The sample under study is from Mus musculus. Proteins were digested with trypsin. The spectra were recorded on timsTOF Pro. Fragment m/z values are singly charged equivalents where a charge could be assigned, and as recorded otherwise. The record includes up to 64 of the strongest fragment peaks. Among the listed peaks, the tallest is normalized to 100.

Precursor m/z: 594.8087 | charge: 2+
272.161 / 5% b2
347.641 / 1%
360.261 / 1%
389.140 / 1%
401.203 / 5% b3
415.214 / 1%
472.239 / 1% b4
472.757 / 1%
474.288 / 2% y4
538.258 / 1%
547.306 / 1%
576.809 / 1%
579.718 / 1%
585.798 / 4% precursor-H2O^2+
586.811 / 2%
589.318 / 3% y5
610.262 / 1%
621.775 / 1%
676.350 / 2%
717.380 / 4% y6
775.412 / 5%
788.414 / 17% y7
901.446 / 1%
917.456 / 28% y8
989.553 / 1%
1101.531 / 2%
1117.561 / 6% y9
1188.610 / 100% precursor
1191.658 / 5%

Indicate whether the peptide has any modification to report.
Yes. Modification(s): lactylation on K2.

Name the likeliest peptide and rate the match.
AK[Lactyl]EAQDDLVK - fairly high, 90%

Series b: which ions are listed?
b2, b3 and b4.

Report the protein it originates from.
Ezrin (Ezr, P26040), residues 449 to 458.

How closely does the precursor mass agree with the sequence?
The calculated m/z comes out at 594.8090, for an error of -0.4 ppm.

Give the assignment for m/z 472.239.
The peak at m/z 472.239 is b4: the first 4 residues (AKEA), charge 1+.